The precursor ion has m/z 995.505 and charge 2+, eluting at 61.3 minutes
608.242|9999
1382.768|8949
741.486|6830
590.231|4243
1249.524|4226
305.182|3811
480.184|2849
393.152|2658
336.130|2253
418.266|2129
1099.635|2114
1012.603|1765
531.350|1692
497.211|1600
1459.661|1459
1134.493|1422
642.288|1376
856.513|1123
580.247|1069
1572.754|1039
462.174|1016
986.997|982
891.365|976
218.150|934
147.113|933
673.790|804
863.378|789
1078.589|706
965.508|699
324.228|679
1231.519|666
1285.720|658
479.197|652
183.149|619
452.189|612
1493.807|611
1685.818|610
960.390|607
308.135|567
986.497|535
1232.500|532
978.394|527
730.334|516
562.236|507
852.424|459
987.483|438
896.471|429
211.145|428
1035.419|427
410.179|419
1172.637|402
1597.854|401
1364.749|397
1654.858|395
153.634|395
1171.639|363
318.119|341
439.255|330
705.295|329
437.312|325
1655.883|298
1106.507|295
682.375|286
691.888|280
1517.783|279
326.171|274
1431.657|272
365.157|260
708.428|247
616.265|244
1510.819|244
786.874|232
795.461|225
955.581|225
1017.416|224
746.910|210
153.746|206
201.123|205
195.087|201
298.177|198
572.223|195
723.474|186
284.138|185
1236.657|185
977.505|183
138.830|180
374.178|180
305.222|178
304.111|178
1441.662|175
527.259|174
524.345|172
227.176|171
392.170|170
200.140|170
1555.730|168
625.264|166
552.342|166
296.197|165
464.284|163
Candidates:
1. [Gln->pyro-Glu]-QSHGSQPWSGVDPILISAK	99%
Bonds covered: 17 of 18
Fragment matches:
  608.242 b6
  1382.768 y13
  741.486 y7
  590.231 b6-H2O
  1249.524 b12
  305.182 y3
  480.184 b5
  393.152 b4
  336.130 b3
  418.266 y4
  1099.635 y11
  1012.603 y10
  531.350 y5
  1459.661 b14
  1134.493 b11
  642.288 internal PWSGVD
  856.513 y8
  580.247 a6
  1572.754 b15
  462.174 b5-H2O
  986.997 precursor-NH3++
  891.365 b8
  218.150 y2
  147.113 y1
  673.790 b13++
  863.378 a8
  324.228 internal PIL
  1231.519 b12-H2O
  1285.720 y12
  183.149 internal PI-CO
  452.189 a5
  1493.807 y14-NH3
  1685.818 b16
  960.390 b9-H2O
  308.135 a3
  986.497 precursor-H2O++
  1232.500 b12-NH3
  730.334 b14++
  896.471 y17++
  211.145 internal PI
  1035.419 b10
  410.179 internal HGSQ
  1597.854 y15
  1364.749 y13-H2O
  318.119 b3-H2O
  439.255 internal DPIL
  705.295 b7
  437.312 internal PILI
  1106.507 a11
  691.888 y13++
  326.171 internal DPI
  1431.657 a14
  365.157 a4
  616.265 b12-H2O++
  1510.819 y14
  786.874 b15++
  955.581 y9
  1017.416 b10-H2O
  746.910 y14-H2O++
  201.123 y2-NH3
  195.087 internal HG
  723.474 y7-H2O
  284.138 internal PW
  527.259 internal PWSGV
  524.345 internal PILIS
  227.176 internal IL
  200.140 y2-H2O
  1555.730 b15-NH3
  625.264 b12++

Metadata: Origin (species): Maribacter sp. MAR_2009_72. Conditions of this sample: strain: MAR_2009_72 (DSM 29384); material: cells; medium: HaHa_100V with 0.3 g/L casamino acids; treatment: galactose; dose: 2 g/L; time: harvest at OD600 0.25. Proteins were cut into peptides with trypsin. Spectra were recorded on Q Exactive HF using HCD fragmentation.